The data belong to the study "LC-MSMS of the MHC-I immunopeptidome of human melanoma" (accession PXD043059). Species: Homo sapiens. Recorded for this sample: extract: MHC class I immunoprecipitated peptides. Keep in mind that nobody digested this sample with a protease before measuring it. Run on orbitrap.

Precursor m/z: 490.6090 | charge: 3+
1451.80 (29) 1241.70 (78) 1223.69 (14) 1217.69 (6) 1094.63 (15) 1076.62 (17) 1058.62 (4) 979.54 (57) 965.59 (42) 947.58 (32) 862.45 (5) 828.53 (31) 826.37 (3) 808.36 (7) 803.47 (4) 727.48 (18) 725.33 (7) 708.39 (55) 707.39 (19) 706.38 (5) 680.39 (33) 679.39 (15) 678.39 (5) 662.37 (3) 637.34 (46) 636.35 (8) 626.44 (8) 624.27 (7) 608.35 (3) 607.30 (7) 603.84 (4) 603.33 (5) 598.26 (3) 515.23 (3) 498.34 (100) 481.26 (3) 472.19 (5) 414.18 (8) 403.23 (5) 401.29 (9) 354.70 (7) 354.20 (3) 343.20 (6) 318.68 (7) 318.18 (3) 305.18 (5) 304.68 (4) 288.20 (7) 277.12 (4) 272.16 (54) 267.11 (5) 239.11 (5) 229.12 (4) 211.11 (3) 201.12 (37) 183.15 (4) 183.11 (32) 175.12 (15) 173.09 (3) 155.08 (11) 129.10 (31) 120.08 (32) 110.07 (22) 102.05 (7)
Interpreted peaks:
ion	m/z
y1 +R	175.12
y2 +L	288.20
y3 +I	401.29
y4 +P	498.34
y5 +K	626.44
y6 +T	727.48
y7 +T	828.53
y8 +H	965.59
y9 +E	1094.63
y10 +F	1241.70
b2 +EV	229.12
y8-H2O	947.58
y9-H2O	1076.62
y10-H2O	1223.69
b2-H2O	211.11
b5-H2O	624.27
b6-H2O	725.33
b7-H2O	826.37
a1	102.05
a2	201.12
internal HT	239.11
internal EH	267.11
internal FE	277.12
internal FEH	414.18
internal FEHT	515.23
imm(H)	110.07
imm(F)	120.08
Best match: EVFEHTTKPILR - almost certain, 99%
Modifications: none
Formula: C67H108N18O19
Calculated monoisotopic mass: 1468.8038 Da
Mass error: +0.9 ppm
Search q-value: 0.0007
Species: Homo sapiens
Precursor neutral mass: 1468.805 Da